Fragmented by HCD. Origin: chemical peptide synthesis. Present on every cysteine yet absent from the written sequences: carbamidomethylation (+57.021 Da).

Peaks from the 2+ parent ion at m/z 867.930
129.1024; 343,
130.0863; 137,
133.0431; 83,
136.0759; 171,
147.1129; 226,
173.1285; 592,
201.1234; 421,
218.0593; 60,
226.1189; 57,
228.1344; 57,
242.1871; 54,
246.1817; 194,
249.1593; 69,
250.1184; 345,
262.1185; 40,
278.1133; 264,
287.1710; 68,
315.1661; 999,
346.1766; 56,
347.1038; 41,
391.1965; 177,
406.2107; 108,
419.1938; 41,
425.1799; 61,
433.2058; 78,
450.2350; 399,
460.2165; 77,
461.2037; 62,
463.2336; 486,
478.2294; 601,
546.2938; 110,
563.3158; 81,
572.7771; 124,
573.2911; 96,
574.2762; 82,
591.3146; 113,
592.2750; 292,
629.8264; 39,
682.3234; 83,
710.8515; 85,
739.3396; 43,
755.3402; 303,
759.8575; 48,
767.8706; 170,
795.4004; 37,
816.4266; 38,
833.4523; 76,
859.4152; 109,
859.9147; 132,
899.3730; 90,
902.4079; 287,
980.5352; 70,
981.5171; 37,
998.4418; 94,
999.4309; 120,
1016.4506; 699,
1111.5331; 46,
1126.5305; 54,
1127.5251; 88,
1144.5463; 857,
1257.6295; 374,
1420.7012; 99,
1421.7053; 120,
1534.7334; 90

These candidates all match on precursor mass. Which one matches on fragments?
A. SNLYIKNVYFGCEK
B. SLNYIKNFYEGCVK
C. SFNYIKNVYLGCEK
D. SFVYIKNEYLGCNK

SLNYIKNFYEGCVK, option B. Matching b and y ions: 12 for A, 20 for B, 1 for C and 5 for D.

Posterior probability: 99%
Annotation: 129.1024: y1-H2O; 130.0863: y1-NH3; 133.0431: C(cam) immonium; 136.0759: Y immonium; 147.1129: y1; 173.1285: a2; 201.1234: b2; 218.0593: GC internal; 228.1344: LN internal; 242.1871: IK internal; 246.1817: y2; 250.1184: NY-CO internal; 262.1185: NF internal; 278.1133: NY internal; 287.1710: a3; 315.1661: b3; 347.1038: EGC internal; 391.1965: LNY internal; 406.2107: y3; 425.1799: NFY internal; 450.2350: a4; 460.2165: b4-H2O; 461.2037: b4-NH3; 463.2336: y4; 478.2294: b4; 563.3158: a5; 572.7771: y9++; 591.3146: b5; 592.2750: y5; 710.8515: y11++; 755.3402: y6; 767.8706: y12++; 816.4266: b7-NH3; 833.4523: b7; 859.4152: parent-NH3++; 859.9147: parent-NH3++ isotope; 902.4079: y7; 998.4418: y8-H2O; 999.4309: y8-NH3; 1016.4506: y8; 1126.5305: y9-H2O; 1127.5251: y9-NH3; 1144.5463: y9; 1257.6295: y10; 1420.7012: y11; 1421.7053: y11 isotope; 1534.7334: y12